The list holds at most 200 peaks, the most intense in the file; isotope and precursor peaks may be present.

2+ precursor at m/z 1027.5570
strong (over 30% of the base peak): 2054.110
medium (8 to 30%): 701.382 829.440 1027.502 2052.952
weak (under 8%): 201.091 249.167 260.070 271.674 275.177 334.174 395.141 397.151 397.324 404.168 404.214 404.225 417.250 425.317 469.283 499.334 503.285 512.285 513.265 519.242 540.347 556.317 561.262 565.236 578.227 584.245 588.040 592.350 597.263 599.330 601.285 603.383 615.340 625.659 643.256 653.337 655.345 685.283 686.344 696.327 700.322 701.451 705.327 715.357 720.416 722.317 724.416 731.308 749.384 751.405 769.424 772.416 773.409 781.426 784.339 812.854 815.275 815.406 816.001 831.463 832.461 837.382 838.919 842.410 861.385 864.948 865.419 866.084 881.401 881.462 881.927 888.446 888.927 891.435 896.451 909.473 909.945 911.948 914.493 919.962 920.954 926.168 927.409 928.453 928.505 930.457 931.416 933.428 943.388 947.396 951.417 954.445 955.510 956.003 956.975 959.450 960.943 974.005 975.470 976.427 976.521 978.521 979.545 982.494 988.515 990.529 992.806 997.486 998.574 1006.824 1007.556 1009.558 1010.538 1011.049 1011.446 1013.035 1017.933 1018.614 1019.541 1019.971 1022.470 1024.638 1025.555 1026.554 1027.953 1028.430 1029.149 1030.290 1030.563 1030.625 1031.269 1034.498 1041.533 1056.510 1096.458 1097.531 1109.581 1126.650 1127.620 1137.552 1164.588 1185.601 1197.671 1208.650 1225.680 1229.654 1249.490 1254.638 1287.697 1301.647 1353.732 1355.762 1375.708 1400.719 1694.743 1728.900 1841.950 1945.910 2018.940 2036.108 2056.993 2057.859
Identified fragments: 404.214 -> y4, 425.317 -> b4, 503.285 -> y5, 540.347 -> b5, 615.340 -> y13^2, 701.382 -> y7, 749.384 -> y16-NH3^2, 751.405 -> b7-NH3, 772.416 -> y8, 815.406 -> y17^2, 829.440 -> y9, 864.948 -> y18^2, 909.473 -> b9-NH3, 928.505 -> y10, 1007.556 -> b10-H2O, 1025.555 -> b10, 1109.581 -> b11-NH3, 1208.650 -> b12-NH3, 1225.680 -> b12, 1229.654 -> y13, 1353.732 -> b14, 1400.719 -> y15, 1728.900 -> y18, 1841.950 -> y19, 2054.110 -> p
Hits:
#1 VLLVDNNGTVTVGAPTVEGAK	90%
PTMs: none
Precursor error: -3.0 ppm
Matched intensity: 52%
Bonds covered: 13 of 20
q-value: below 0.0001
Neutral mass: 2053.099 Da
Order not fixed by the main ion series: V1-L2, N7-G8, T9-V10, P15-T16, E18-K21

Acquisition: Protease: trypsin. Instrument = timsTOF Pro.